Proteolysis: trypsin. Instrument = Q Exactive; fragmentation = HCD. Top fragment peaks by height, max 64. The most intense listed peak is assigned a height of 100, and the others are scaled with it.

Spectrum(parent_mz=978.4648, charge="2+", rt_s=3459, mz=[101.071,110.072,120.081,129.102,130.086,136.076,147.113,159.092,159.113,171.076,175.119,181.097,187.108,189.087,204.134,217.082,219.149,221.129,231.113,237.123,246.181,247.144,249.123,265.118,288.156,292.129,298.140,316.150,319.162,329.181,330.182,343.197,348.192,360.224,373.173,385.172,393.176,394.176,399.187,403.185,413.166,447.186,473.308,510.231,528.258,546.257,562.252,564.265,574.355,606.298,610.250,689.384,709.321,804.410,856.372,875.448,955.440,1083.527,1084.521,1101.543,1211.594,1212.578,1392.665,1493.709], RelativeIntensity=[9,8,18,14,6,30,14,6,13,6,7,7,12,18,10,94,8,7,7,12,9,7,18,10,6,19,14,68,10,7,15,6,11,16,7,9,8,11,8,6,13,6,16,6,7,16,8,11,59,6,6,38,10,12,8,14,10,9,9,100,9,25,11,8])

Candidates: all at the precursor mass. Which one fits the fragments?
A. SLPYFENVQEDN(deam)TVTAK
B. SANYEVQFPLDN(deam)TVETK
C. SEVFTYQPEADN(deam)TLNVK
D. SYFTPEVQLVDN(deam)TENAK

Choose C, SEVFTYQPEADN(deam)TLNVK.

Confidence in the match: near certain
Peak assignments: 147.113 y1, 246.181 y2, 360.224 y3, 473.308 y4, 574.355 y5, 689.384 y6, 804.410 y7, 875.448 y8, 1101.543 y10, 1392.665 y12, 1493.709 y13, 217.082 b2, 316.150 b3, 564.265 b5, 129.102 y1-H2O, 130.086 y1-NH3, 343.197 y3-NH3, 1083.527 y10-H2O, 1084.521 y10-NH3, 1211.594 y11-H2O, 1212.578 y11-NH3, 606.298 y11-H2O++, 298.140 b3-H2O, 546.257 b5-H2O, 709.321 b6-H2O, 189.087 a2, 288.156 a3, 219.149 int. VF-CO, 221.129 int. FT-CO, 231.113 int. FT-H2O, 237.123 int. TY-CO, 247.144 int. VF, 249.123 int. FT, 265.118 int. TY, 292.129 int. YQ, 329.181 int. TLN, 330.182 int. VFT-H2O, 348.192 int. VFT, 393.176 int. TYQ, 413.166 int. PEAD, 101.071 immonium Q, 120.081 immonium F, 136.076 immonium Y